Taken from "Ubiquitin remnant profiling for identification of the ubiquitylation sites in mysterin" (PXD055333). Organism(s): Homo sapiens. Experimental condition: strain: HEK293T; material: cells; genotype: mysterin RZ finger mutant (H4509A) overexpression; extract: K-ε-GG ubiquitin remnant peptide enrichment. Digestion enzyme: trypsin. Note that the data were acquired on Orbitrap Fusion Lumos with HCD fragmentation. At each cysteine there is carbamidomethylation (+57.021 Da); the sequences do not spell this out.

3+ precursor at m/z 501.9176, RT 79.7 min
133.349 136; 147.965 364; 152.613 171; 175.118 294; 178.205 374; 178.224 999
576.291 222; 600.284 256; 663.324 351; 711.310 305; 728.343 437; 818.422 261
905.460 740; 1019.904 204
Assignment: K[+114.0429]FWSLQDYFR, 99%
Mods: a diglycine remnant of ubiquitin on K1; Chemical formula: C72H98N18O18; Precursor mass error: +0.2 ppm; Share of listed intensity explained: 36%; Backbone bonds with an ion: 5 of 9; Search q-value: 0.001; Protein match: THO complex subunit 1 (THOC1, Q96FV9); Residues: 237-246; Species: Homo sapiens; Neutral mass: 1502.731 Da; Order not fixed by the main ion series: K1-W3, D7-F9
What each peak is:
133.349 136 = ?; 147.965 364 = ?; 152.613 171 = ?; 175.118 294 = y1; 178.205 374 = ?; 178.224 999 = ?
576.291 222 = b3; 600.284 256 = y4; 663.324 351 = b4; 711.310 305 = y5-NH3; 728.343 437 = y5; 818.422 261 = ?
905.460 740 = ?; 1019.904 204 = ?